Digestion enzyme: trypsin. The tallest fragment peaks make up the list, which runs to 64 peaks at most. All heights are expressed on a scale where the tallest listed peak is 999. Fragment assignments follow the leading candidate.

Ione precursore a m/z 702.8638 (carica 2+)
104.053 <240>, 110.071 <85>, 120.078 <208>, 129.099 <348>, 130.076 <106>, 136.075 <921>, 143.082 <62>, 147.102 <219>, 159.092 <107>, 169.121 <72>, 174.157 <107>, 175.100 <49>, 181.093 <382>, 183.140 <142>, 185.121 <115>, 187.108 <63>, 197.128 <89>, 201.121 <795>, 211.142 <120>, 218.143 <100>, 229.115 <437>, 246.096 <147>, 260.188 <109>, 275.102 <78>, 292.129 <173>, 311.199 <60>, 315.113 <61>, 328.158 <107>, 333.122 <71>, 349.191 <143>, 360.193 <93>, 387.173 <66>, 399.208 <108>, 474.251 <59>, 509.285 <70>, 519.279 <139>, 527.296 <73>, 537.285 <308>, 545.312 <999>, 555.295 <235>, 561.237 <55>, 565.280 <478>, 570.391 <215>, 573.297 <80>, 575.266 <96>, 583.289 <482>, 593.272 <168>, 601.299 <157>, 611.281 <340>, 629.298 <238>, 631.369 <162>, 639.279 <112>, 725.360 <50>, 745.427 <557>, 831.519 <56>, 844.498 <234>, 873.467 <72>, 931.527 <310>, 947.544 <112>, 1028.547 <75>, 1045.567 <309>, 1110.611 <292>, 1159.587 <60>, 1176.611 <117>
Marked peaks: 545.312 = y5, 201.121 = a2, 745.427 = y7, 229.115 = b2, 931.527 = y9, 1045.567 = y10, 104.053 = M immonium, 844.498 = y8, 349.191 = y3, 1176.611 = y11, 399.208 = int. PVMA, 1028.547 = y10-NH3, 333.122 = int. MNS, 315.113 = int. MNS-H2O, 1159.587 = y11-NH3, 561.237 = b5
Candidate sequences:
* DIMNSVSIPVMAK, probability 99%
Monoisotopic mass: 1403.7153 Da
Mass error: -1.6 ppm
Share of listed intensity explained: 36%
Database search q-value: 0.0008
Neutral mass: 1403.713 Da